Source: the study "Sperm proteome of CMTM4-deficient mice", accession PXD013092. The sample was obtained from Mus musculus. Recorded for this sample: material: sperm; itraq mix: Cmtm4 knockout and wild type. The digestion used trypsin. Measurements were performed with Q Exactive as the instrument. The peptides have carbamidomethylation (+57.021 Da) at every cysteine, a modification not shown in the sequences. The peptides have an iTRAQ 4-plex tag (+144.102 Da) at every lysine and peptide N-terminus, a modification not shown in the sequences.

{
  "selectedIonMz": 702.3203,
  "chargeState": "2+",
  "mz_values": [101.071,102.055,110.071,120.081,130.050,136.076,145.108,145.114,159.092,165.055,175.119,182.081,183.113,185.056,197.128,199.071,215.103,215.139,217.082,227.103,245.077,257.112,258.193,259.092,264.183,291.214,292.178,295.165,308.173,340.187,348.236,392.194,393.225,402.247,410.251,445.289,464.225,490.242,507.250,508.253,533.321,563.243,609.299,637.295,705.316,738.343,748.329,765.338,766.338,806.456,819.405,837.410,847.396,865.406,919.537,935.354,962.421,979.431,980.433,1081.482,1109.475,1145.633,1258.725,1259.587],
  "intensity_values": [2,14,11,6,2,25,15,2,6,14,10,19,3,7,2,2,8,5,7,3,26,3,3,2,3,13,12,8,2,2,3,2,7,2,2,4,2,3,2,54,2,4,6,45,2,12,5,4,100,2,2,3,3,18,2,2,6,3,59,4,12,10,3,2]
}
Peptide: FTDEEVDELY
Certainty: very high, 99%
Lower-ranked matches: n/a
Chemical formula: C60[13C]3H90N11[15N]O24
Error: -0.1 ppm
Explained intensity: 77%
Bond coverage: 9 of 9
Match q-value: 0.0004
Observed mass: 1402.626 Da
Peak annotations:
ion	m/z
y1	182.081
y2	295.165
b1	292.178
b2	393.225
b3	508.253
b4	637.295
b5	766.338
b6	865.406
b7	980.433
b8	1109.475
b3-H2O	490.242
b5-H2O	748.329
b6-H2O	847.396
b7-H2O	962.421
a1	264.183
a4	609.299
a5	738.343
a6	837.410
a8	1081.482
int TD-H2O	199.071
int VD	215.103
int TD	217.082
int DE	245.077
int EE	259.092
imm E	102.055
imm F	120.081
imm Y	136.076
whole tag	145.108